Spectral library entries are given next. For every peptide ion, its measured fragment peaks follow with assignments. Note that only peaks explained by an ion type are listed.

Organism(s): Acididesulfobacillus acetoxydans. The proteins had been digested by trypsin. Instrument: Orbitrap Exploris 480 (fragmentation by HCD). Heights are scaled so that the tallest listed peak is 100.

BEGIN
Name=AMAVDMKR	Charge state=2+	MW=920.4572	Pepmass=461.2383
104.053 [12.0] [Imm-M]; 112.087 [1.1] [Imm-R-NH3]; 143.119 [7.7] [int(AV-CO)]; 171.113 [3.2] [int(AV)]; 175.091 [52.8] [a2]; 175.119 [10.8] [y1]; 203.086 [35.7] [b2]; 274.123 [14.6] [b3]
275.146 [2.3] [y4 2+]; 286.141 [2.6] [int(AVD)]; 303.216 [2.5] [y2]; 324.680 [7.8] [y5 2+]; 360.199 [16.9] [y6 2+]; 417.229 [1.1] [y3-NH3]; 425.719 [12.2] [y7 2+]; 434.258 [18.8] [y3]
452.235 [1.1] [precursor-H2O 2+]; 532.258 [2.6] [y4-NH3]; 549.284 [39.9] [y4]; 648.353 [35.3] [y5]; 702.367 [2.9] [y6-NH3]; 719.390 [100.0] [y6]; 850.429 [5.2] [y7]
END
Assignment confidence: almost certain, 99%